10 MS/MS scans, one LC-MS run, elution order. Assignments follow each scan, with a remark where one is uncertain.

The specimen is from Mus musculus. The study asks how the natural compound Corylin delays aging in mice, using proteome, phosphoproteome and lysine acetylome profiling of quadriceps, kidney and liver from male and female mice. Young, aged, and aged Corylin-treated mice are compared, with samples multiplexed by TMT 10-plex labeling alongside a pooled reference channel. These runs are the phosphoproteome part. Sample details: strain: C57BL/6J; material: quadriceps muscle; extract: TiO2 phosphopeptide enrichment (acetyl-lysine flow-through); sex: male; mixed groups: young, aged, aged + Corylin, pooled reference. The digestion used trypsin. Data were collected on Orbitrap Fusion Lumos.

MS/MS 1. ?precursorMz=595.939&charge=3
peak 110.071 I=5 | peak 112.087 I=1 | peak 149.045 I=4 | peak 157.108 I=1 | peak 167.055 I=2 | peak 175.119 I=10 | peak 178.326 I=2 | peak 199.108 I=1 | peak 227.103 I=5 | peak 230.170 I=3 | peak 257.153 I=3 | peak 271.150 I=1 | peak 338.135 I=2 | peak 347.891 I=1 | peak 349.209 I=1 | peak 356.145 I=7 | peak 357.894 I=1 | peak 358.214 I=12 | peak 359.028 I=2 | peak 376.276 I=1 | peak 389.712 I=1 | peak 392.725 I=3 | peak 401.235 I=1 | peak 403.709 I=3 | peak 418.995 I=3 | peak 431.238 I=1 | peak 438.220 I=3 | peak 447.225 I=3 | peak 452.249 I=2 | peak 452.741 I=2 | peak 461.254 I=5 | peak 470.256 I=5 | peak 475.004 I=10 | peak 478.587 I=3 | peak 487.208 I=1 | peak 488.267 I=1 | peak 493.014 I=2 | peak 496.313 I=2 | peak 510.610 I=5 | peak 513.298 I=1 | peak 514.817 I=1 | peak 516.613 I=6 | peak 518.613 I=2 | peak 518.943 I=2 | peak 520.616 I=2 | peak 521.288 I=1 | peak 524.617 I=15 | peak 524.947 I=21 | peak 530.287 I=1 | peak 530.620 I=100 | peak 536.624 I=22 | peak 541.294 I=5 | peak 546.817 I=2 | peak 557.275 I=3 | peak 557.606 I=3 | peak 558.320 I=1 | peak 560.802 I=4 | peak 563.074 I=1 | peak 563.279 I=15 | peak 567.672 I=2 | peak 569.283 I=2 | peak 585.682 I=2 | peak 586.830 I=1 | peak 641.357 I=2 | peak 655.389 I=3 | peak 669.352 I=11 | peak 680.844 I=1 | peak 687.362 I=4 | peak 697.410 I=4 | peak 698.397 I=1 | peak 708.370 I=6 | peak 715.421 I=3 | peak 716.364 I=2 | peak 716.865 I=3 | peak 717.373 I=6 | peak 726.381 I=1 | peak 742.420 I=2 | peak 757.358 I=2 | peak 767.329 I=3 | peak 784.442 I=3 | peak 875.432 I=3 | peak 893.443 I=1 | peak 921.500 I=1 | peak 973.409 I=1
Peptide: [+229.1629]-GNS[+79.9663]AQHS[+79.9663]PSSLRR, strong
Elemental formula: C63[13C]4H115N24[15N]O28P2 | From protein: Endonuclease/exonuclease/phosphatase family domain-containing protein 1 (Eepd1, Q3TGW2) | Location: 104-116 | Residues the ladder does not order: G1-N2, S3-Q5, H6-S7, P8-R12
Interpreted peaks: 175.119 -> y1, 715.421 -> y6, 358.214 -> y6^2, 401.235 -> b2, 767.329 -> b5, 157.108 -> y1-18, 697.410 -> y6-18, 698.397 -> y6-17, 349.209 -> y6-18^2, 784.442 -> y7-98, 392.725 -> y7-98^2, 921.500 -> y8-98, 461.254 -> y8-98^2, 560.802 -> y10-98^2, 470.256 -> b3-98, 541.294 -> b4-98, 669.352 -> b5-98, 403.709 -> b6-98^2, 973.409 -> b7-98, 487.208 -> b7-98^2, 757.358 -> b12-98^2, 563.279 -> p-98^3, 110.071 -> Imm-H, 112.087 -> Imm-R-17, 230.170 -> whole tag

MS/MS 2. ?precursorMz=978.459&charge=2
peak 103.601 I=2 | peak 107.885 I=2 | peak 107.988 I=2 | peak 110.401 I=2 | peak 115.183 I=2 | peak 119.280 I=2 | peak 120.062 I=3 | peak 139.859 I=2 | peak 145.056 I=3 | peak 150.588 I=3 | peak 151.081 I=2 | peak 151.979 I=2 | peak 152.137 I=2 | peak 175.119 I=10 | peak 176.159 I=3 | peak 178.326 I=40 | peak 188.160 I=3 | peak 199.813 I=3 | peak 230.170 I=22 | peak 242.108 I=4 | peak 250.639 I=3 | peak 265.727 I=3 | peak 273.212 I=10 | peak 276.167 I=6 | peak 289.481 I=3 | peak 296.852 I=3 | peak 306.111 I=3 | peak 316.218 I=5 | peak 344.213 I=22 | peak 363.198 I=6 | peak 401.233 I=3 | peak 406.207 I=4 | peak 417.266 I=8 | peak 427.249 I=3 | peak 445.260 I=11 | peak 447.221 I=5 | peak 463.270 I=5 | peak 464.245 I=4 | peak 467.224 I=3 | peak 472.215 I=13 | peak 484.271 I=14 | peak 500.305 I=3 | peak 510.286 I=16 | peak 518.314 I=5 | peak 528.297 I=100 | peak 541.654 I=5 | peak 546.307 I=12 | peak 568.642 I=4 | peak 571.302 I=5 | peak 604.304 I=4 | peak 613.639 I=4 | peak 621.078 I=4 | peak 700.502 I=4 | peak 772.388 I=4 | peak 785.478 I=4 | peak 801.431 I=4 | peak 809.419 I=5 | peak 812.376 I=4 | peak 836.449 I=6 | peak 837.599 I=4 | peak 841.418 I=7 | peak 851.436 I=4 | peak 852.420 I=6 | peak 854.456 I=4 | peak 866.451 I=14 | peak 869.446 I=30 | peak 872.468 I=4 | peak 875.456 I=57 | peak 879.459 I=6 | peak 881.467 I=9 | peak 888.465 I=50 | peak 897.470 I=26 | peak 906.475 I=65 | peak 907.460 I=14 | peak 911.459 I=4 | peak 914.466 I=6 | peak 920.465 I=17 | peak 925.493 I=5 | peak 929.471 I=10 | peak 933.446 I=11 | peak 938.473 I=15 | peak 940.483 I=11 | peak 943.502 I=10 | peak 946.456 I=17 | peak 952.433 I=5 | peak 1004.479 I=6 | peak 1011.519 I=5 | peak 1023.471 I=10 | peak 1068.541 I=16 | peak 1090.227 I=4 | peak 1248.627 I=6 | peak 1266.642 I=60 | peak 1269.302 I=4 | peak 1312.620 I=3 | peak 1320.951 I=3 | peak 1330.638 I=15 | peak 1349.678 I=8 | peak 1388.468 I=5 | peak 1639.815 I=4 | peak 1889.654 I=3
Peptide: [+229.1629]-NTT[+79.9663]PTGAAPPAGM[+15.9949]TSTR, strong / [+229.1629]-NTTPT[+79.9663]GAAPPAGM[+15.9949]TSTR, very weak
Elemental formula: C74[13C]4H132N22[15N]O31PS | From protein: Microtubule-associated protein 4 (Map4, P27546) | Location: 845-861 | Residues the ladder does not order: P4-A7, P9-M13
Interpreted peaks (first sequence): 175.119 -> y1, 276.167 -> y2, 363.198 -> y3, 464.245 -> y4, 933.446 -> y9, 467.224 -> y9^2, 1004.479 -> y10, 1330.638 -> y14, 344.213 -> b1, 445.260 -> b2, 952.433 -> b7, 1023.471 -> b8, 447.221 -> y4-17, 604.304 -> y6-64, 772.388 -> y8-64, 869.446 -> y9-64, 940.483 -> y10-64, 1011.519 -> y11-64, 1068.541 -> y12-64, 1266.642 -> y14-64, 1312.620 -> y14-18, 427.249 -> b2-18, 528.297 -> b3-98, 854.456 -> b7-98, 925.493 -> b8-98, 316.218 -> a1, 417.266 -> a2, 929.471 -> p-98^2, 946.456 -> p-64^2, 306.111 -> GM[+15.9949]T internal, 230.170 -> whole tag

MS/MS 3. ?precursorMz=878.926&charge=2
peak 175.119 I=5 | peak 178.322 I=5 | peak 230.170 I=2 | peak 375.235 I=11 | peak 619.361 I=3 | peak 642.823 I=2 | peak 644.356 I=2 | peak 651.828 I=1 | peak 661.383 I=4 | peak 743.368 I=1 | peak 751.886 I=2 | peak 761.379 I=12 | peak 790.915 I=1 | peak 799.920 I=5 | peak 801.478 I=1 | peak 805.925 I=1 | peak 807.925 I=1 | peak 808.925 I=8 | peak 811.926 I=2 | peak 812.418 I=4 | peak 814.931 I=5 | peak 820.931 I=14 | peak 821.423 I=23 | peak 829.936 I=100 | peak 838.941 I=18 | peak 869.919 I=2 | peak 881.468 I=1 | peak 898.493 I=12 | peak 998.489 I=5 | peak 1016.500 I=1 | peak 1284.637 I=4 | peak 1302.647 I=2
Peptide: [+229.1629]-SSTRPAS[+79.9663]PSSDSLR, strong
Elemental formula: C65[13C]4H119N21[15N]O29P | From protein: Microtubule associated monooxygenase, calponin and LIM domain containing 3 (Mical3, A0A1D5RME9) | Location: 284-297 | Residues the ladder does not order: S1-R4, P5-S7, P8-D11, S12-L13
Interpreted peaks: 175.119 -> y1, 375.235 -> y3, 761.379 -> y7, 661.383 -> b4, 743.368 -> y7-18, 998.489 -> y10-98, 644.356 -> b4-17, 898.493 -> b7-98, 1284.637 -> b11-98, 642.823 -> b11-98^2, 829.936 -> p-98^2, 869.919 -> p-18^2, 230.170 -> whole tag

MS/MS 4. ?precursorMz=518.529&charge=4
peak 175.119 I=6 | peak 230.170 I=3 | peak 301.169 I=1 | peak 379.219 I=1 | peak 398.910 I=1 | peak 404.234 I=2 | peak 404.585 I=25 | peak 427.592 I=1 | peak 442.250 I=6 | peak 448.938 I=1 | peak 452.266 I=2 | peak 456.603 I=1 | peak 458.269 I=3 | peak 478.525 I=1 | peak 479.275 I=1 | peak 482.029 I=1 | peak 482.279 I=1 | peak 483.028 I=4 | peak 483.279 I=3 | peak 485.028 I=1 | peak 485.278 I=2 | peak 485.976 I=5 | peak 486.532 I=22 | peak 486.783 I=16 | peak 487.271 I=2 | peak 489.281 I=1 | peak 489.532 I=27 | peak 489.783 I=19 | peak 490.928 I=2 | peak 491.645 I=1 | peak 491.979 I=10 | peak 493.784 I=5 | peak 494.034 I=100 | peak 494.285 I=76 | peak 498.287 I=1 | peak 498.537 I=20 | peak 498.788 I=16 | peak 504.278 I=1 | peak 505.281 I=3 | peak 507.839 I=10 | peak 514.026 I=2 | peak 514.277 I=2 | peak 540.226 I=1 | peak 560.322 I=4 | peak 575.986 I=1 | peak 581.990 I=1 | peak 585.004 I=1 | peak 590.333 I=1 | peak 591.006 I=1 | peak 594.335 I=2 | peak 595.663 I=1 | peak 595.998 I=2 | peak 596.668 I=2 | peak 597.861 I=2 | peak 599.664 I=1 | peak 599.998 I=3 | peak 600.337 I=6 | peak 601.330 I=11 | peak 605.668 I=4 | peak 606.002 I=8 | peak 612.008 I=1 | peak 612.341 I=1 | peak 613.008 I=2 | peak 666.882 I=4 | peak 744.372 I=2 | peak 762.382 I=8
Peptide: [+229.1629]-SSTTSS[+79.9663]PK[+229.1629]RPSLER, weak / [+229.1629]-SSTTS[+79.9663]SPK[+229.1629]RPSLER, very weak / [+229.1629]-SSTT[+79.9663]SSPK[+229.1629]RPSLER, very weak
From protein: Transcription elongation factor A protein 3 (Tcea3, P23881) | Location: 134-147
Interpreted peaks (first sequence): 175.119 -> y1, 504.278 -> y4, 601.330 -> y5, 301.169 -> y5^2, 379.219 -> y6^2, 404.585 -> y8^3, 404.234 -> b2, 505.281 -> b3, 490.928 -> b9^3, 597.861 -> y8-17^2, 487.271 -> b3-18, 762.382 -> b6-98, 494.034 -> p-98^4, 514.026 -> p-18^4, 514.277 -> p-17^4, 230.170 -> whole tag, 494.285 -> p-98^4 isotope

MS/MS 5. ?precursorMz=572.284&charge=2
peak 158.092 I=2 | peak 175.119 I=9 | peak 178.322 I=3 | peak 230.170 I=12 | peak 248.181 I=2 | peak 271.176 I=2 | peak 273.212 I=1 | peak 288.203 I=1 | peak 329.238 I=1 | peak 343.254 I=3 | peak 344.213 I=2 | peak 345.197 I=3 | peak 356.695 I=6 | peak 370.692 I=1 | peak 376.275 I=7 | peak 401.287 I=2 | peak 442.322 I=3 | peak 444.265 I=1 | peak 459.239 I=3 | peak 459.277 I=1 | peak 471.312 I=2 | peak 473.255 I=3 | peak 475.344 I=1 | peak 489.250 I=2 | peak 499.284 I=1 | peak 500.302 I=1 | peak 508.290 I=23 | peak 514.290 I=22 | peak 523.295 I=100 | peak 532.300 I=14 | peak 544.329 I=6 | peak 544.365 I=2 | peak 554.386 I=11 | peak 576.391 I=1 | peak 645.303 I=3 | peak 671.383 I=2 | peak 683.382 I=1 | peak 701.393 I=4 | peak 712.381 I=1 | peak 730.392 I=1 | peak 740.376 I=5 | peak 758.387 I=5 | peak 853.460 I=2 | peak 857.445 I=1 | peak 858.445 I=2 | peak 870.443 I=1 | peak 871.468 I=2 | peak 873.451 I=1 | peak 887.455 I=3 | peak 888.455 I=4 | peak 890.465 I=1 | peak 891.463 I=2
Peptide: [+229.1629]-DSGS[+79.9663]SLIR, weak / [+229.1629]-DSGSS[+79.9663]LIR, weak
From protein: ATP-dependent translocase ABCB1 (Abcb1a, P21447) | Location: 653-660
Interpreted peaks (first sequence): 175.119 -> y1, 288.203 -> y2, 401.287 -> y3, 345.197 -> b1, 489.250 -> b3, 158.092 -> y1-17, 271.176 -> y2-17, 701.393 -> y7-98, 645.303 -> b5-98, 758.387 -> b6-98, 871.468 -> b7-98, 523.295 -> p-98^2, 230.170 -> whole tag

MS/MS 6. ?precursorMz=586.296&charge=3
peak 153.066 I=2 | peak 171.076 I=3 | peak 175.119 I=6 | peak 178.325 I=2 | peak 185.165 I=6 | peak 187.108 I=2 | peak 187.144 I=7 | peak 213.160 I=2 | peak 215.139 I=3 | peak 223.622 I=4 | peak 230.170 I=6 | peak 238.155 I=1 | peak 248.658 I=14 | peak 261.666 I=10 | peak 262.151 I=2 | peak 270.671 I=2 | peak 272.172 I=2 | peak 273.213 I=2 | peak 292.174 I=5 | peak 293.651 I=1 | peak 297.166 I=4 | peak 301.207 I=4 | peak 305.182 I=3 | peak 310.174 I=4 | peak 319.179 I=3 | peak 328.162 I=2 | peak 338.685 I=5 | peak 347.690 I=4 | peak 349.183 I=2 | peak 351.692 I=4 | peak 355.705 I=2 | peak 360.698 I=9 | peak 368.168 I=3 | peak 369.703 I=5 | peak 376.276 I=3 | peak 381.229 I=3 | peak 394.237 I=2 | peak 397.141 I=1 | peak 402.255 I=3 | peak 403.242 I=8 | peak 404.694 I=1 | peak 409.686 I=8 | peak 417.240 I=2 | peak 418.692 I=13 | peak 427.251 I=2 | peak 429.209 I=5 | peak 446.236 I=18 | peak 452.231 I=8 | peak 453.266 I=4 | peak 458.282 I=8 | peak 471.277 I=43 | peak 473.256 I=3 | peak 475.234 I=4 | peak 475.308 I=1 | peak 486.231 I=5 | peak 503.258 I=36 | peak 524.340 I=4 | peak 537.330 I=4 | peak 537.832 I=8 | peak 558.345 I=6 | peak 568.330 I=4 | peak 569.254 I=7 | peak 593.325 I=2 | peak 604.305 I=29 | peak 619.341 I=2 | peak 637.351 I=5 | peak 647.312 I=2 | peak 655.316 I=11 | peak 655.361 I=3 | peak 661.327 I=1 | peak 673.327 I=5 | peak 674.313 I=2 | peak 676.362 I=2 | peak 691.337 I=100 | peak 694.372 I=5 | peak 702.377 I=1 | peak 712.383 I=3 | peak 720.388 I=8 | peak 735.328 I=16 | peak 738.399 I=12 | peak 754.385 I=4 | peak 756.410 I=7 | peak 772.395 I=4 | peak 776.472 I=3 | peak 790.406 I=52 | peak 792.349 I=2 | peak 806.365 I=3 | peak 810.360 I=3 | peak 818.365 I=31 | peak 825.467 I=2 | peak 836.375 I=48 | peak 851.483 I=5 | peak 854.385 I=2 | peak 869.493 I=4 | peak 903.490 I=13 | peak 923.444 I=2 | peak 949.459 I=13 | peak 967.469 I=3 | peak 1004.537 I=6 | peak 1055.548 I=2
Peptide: [+229.1629]-ATS[+79.9663]PSTLVSTGPSSR, very strong
Elemental formula: C67[13C]4H123N19[15N]O29P | From protein: Microtubule-associated protein 4 (Map4, P27546) | Location: 783-797 | Residues the ladder does not order: P4-S5
Interpreted peaks: 175.119 -> y1, 262.151 -> y2, 349.183 -> y3, 446.236 -> y4, 223.622 -> y4^2, 503.258 -> y5, 604.305 -> y6, 691.337 -> y7, 790.406 -> y8, 903.490 -> y9, 1004.537 -> y10, 301.207 -> b1, 402.255 -> b2, 569.254 -> b3, 854.385 -> b6, 967.469 -> b7, 429.209 -> y4-17, 486.231 -> y5-17, 293.651 -> y6-18^2, 673.327 -> y7-18, 674.313 -> y7-17, 772.395 -> y8-18, 471.277 -> b3-98, 568.330 -> b4-98, 655.361 -> b5-98, 735.328 -> b5-18, 756.410 -> b6-98, 836.375 -> b6-18, 869.493 -> b7-98, 949.459 -> b7-18, 273.213 -> a1, 185.165 -> LV-28 internal, 187.108 -> VS internal, 187.144 -> TL-28 internal, 213.160 -> LV internal, 215.139 -> TL internal, 230.170 -> whole tag

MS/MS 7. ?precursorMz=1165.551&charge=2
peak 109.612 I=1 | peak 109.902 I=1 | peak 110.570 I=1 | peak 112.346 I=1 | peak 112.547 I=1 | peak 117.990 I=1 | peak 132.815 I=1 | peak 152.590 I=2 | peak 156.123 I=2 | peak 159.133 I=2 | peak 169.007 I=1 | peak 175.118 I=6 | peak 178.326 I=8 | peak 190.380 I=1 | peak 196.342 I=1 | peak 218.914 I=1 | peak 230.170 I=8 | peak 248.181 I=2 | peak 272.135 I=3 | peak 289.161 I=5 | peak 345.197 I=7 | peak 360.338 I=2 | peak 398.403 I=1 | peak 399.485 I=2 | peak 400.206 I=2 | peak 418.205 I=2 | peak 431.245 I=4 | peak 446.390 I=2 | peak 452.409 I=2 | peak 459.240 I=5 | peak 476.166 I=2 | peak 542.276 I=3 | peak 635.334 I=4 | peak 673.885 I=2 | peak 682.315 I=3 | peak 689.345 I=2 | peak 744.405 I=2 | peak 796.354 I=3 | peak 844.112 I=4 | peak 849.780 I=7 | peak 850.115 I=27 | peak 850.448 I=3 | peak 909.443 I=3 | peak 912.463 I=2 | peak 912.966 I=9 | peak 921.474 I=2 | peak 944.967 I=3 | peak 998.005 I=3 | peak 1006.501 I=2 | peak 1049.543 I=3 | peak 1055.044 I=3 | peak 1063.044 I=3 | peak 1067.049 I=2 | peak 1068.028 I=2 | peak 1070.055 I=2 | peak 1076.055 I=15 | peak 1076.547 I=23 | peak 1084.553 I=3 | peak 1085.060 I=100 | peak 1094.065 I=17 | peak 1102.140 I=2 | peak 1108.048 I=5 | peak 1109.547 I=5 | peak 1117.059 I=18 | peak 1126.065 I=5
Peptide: [+229.1629]-DNM[+15.9949]FS[+79.9663]GSK[+229.1629]INYTENR, weak / [+229.1629]-DNM[+15.9949]FSGS[+79.9663]K[+229.1629]INYTENR, very weak
Interpreted peaks (first sequence): 175.118 -> y1, 289.161 -> y2, 418.205 -> y3, 682.315 -> y5, 796.354 -> y6, 909.443 -> y7, 345.197 -> b1, 459.240 -> b2, 272.135 -> y2-17, 542.276 -> b3-64, 689.345 -> b4-64, 431.245 -> a2, 230.170 -> whole tag

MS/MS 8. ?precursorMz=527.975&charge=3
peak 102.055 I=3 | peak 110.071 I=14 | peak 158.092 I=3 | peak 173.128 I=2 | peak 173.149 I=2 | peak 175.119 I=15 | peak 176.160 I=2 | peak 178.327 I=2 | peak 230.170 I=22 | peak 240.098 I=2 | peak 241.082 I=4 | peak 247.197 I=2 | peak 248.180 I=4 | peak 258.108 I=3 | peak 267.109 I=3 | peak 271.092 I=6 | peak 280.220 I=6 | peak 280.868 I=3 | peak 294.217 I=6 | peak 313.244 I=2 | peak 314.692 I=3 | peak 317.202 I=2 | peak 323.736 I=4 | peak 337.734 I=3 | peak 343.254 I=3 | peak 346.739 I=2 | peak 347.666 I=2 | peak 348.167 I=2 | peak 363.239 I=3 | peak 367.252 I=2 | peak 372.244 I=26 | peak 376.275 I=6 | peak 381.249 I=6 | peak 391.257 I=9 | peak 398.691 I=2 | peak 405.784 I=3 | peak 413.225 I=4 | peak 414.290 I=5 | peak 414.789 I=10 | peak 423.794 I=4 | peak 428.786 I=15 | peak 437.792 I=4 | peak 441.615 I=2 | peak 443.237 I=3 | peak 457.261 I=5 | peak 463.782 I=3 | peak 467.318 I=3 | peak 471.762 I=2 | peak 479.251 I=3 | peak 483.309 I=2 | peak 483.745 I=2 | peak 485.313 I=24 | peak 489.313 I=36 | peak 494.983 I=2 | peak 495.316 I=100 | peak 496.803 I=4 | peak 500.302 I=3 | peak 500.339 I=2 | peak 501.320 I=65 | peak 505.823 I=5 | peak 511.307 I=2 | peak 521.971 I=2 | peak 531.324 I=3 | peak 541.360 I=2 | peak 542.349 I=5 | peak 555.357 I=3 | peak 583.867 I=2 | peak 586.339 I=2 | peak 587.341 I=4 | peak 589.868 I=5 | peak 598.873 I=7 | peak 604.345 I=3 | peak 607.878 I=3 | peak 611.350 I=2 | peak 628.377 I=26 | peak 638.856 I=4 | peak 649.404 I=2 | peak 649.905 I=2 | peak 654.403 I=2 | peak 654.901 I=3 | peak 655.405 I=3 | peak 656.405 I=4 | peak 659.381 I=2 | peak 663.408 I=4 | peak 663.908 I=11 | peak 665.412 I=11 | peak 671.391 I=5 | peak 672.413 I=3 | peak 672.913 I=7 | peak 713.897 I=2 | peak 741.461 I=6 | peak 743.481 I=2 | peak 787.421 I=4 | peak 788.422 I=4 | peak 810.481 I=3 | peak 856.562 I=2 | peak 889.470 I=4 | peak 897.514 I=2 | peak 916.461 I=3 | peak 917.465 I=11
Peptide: [+229.1629]-K[+229.1629]SS[+79.9663]IPGVSIR, strong
Elemental formula: C61[13C]8H123N16[15N]2O21P | From protein: Immunoglobulin-like and fibronectin type III domain-containing protein 1 (Igfn1, Q3KNY0) | Location: 165-174 | Residues the ladder does not order: G6-V7, S8-I9
Interpreted peaks: 175.119 -> y1, 531.324 -> y5, 628.377 -> y6, 314.692 -> y6^2, 741.461 -> y7, 294.217 -> b1^2, 337.734 -> b2^2, 604.345 -> b7^2, 158.092 -> y1-17, 611.350 -> y6-17, 810.481 -> y8-98, 897.514 -> y9-98, 743.481 -> b3-98, 372.244 -> b3-98^2, 856.562 -> b4-98, 428.786 -> b4-98^2, 505.823 -> b6-98^2, 555.357 -> b7-98^2, 598.873 -> b8-98^2, 638.856 -> b8-18^2, 495.316 -> p-98^3, 521.971 -> p-18^3, 230.170 -> whole tag

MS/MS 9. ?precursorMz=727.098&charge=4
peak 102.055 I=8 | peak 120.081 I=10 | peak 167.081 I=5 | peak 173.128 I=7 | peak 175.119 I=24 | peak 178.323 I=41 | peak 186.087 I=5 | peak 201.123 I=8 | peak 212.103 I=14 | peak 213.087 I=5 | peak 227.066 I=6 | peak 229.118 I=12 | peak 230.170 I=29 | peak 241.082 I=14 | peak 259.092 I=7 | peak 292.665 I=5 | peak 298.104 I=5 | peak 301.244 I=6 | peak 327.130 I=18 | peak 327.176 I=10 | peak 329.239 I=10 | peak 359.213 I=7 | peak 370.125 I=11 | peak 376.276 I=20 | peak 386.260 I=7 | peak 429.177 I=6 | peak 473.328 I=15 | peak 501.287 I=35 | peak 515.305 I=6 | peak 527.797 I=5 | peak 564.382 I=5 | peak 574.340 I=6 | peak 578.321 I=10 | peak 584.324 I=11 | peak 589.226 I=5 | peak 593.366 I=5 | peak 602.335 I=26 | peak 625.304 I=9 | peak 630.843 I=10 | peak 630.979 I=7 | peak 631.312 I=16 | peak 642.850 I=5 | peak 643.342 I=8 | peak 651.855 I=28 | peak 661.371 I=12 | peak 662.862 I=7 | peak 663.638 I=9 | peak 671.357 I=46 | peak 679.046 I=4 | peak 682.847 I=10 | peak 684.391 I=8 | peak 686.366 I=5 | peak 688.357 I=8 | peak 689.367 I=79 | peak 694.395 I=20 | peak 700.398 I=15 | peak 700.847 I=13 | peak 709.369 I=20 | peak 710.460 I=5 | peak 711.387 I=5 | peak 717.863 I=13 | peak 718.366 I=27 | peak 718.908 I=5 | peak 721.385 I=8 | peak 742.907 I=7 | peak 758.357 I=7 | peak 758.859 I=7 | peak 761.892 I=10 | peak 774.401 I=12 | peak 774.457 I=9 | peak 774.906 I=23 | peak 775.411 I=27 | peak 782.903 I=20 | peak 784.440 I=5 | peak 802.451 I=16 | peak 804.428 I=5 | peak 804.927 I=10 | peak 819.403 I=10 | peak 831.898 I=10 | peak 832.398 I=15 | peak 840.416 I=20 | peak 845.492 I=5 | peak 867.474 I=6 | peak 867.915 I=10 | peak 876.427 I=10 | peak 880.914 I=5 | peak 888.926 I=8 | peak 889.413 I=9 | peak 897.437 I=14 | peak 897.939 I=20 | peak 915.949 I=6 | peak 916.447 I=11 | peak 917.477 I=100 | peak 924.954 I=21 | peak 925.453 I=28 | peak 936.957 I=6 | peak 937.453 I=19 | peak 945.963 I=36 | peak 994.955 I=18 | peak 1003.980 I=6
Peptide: [+229.1629]-VGDTSLDPNDFDFTVTGRGS[+79.9663]PSRR, moderate / [+229.1629]-VGDTSLDPNDFDFTVTGRGSPS[+79.9663]RR, very weak
From protein: Methyl-CpG-binding protein 2 (Mecp2, Q9Z2D6) | Location: 145-168
Interpreted peaks (first sequence): 175.119 -> y1, 515.305 -> y4, 700.847 -> y12^2, 758.357 -> y13^2, 831.898 -> y14^2, 889.413 -> y15^2, 994.955 -> y17^2, 663.638 -> y17^3, 329.239 -> b1, 386.260 -> b2, 501.287 -> b3, 602.335 -> b4, 689.367 -> b5, 802.451 -> b6, 917.477 -> b7, 292.665 -> y5-98^2, 527.797 -> y10-98^2, 578.321 -> y11-98^2, 651.855 -> y12-98^2, 709.369 -> y13-98^2, 782.903 -> y14-98^2, 840.416 -> y15-98^2, 897.437 -> y16-98^2, 945.963 -> y17-98^2, 584.324 -> b4-18, 671.357 -> b5-18, 784.440 -> b6-18, 301.244 -> a1, 574.340 -> a4, 661.371 -> a5, 774.457 -> a6, 173.128 -> SL-28 internal, 201.123 -> SL internal, 212.103 -> PN internal, 213.087 -> DP internal, 229.118 -> LD internal, 327.130 -> DPN internal, 589.226 -> PNDFD internal, 120.081 -> Imm-F, 230.170 -> whole tag, 758.859 -> y13^2 isotope, 832.398 -> y14^2 isotope, 897.939 -> y16-98^2 isotope

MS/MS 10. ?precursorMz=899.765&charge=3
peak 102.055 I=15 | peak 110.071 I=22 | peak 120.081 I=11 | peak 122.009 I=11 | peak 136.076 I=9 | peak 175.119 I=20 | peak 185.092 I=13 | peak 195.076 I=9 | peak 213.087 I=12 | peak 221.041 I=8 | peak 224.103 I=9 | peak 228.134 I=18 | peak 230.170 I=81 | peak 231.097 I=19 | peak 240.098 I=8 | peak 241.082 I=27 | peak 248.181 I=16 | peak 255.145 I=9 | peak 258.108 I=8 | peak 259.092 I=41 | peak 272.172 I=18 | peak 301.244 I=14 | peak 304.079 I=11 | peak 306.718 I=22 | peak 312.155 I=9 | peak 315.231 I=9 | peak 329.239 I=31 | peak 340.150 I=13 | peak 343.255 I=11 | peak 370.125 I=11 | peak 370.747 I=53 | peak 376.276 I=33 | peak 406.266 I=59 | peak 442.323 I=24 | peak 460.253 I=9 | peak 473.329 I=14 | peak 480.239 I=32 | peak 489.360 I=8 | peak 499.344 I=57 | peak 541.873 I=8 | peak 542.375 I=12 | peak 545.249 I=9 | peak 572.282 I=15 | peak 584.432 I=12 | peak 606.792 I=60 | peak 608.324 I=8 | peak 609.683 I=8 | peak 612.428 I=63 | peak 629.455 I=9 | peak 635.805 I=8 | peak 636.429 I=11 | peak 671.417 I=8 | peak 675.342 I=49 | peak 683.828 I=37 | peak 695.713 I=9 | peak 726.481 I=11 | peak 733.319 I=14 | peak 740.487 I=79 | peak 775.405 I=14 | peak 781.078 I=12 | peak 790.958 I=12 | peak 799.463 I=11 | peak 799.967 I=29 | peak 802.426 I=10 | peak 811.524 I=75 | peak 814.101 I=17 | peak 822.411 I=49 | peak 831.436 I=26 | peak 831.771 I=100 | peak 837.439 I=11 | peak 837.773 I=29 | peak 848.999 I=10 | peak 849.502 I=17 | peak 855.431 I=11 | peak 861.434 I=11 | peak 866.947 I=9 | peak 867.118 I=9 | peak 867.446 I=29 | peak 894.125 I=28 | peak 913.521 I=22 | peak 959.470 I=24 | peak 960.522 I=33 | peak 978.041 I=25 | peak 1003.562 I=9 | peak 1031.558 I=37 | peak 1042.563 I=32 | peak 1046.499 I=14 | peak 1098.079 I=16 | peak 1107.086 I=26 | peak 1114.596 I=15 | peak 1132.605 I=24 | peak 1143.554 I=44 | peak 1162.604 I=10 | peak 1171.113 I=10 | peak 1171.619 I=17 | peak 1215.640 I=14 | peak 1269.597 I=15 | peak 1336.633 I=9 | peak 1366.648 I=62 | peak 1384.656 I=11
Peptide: [+229.1629]-VLGLQAC[+45.9877]ATTPGS[+79.9663]PSHFSQTSPR, very strong
Elemental formula: C109[13C]4H183N31[15N]O38PS2 | From protein: General transcription factor 3C polypeptide 2 (Gtf3c2, D3Z7I0) | Location: 209-231 | Residues the ladder does not order: T10-S13, S18-Q19, T20-S21
Interpreted peaks: 175.119 -> y1, 272.172 -> y2, 460.253 -> y4, 675.342 -> y6, 822.411 -> y7, 959.470 -> y8, 480.239 -> y8^2, 1046.499 -> y9, 1143.554 -> y10, 572.282 -> y10^2, 329.239 -> b1, 442.323 -> b2, 499.344 -> b3, 612.428 -> b4, 740.487 -> b5, 811.524 -> b6, 960.522 -> b7, 1031.558 -> b8, 1132.605 -> b9, 255.145 -> y2-17, 606.792 -> y11-98^2, 1269.597 -> y12-98, 1366.648 -> y13-98, 683.828 -> y13-98^2, 1114.596 -> b9-18, 1215.640 -> b10-18, 301.244 -> a1, 584.432 -> a4, 1003.562 -> a8, 185.092 -> PS internal, 221.041 -> AC[+45.9877] internal, 110.071 -> Imm-H, 120.081 -> Imm-F, 230.170 -> whole tag